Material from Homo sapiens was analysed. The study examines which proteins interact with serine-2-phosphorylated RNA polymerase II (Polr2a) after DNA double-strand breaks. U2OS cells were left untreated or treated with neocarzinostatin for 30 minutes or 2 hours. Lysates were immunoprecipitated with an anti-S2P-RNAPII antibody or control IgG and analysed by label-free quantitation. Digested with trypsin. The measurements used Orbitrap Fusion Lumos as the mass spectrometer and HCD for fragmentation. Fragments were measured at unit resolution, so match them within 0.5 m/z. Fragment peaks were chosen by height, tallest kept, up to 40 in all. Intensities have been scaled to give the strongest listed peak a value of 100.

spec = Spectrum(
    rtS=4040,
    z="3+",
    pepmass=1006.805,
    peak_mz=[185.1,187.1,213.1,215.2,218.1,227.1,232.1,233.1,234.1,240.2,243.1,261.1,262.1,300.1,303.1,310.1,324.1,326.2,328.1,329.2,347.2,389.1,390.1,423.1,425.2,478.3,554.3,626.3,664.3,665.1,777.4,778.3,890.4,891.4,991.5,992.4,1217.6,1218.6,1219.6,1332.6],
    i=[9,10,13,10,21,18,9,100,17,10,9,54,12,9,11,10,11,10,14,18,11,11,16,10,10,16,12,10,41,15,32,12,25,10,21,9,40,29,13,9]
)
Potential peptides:
1. FLETYC[Carbamidomethyl]VEEEKTSANPETLLGEMEAK: 90%
Mods: carbamidomethylation on C6 | Chemical formula: C130H204N30O48S2 | Calculated mass: 3017.3886 Da | Share of listed intensity explained: 69% | Backbone bonds with an ion: 10 of 25 | Protein: Regulator of nonsense transcripts 3A (UPF3A, Q9H1J1) | Observed mass: 3017.393 Da
Identified fragments: 218.1 -> y2; 347.2 -> y3; 478.3 -> y4; 664.3 -> y6; 777.4 -> y7; 389.1 -> y7^2+; 890.4 -> y8; 991.5 -> y9; 1217.6 -> y11; 261.1 -> b2; 390.1 -> b3; 329.2 -> y3-18; 243.1 -> b2-18; 233.1 -> a2; 626.3 -> a5; 665.1 -> y6 13C; 778.3 -> y7 13C; 891.4 -> y8 13C; 992.4 -> y9 13C; 1218.6 -> y11 13C